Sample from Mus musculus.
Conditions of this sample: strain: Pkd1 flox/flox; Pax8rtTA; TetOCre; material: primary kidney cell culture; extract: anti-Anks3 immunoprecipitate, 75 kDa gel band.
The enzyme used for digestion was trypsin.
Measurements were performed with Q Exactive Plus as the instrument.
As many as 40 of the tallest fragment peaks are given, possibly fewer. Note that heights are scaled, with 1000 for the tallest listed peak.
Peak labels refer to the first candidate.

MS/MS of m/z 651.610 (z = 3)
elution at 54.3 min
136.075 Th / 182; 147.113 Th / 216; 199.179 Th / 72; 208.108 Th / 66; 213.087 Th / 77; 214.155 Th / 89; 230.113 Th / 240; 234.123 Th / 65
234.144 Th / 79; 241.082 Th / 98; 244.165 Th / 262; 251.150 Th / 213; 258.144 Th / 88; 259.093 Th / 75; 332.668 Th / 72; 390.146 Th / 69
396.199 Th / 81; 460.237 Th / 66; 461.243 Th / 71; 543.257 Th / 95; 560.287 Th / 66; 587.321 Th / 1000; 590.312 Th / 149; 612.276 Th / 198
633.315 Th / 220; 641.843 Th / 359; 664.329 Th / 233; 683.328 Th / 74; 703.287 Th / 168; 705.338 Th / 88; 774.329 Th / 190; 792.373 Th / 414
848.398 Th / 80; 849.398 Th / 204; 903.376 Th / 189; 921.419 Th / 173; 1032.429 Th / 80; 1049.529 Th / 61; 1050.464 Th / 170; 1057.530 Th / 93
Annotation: imm Y at 136.075; y1 at 147.113; b2 at 251.150; y2-H2O at 258.144; b3-H2O at 396.199; b4 at 543.257; y5 at 590.312; b5 at 703.287; y6 at 705.338; b6 at 774.329; y7 at 792.373; b7 at 903.376; y8 at 921.419; b8 at 1032.429; y9 at 1050.464
Sequence: HLYEC[+57.0215]AEEESDNSLEK
Estimated probability: 99%
Mods: carbamidomethylation on C5 | Molecular formula: C80H121N21O34S | Intensity explained: 38% | Cleavages seen: 10 of 15 | Protein match: GATOR2 complex protein MIOS (Mios, Q8VE19) | Protein positions: 373-388 | Measured neutral mass: 1951.808 Da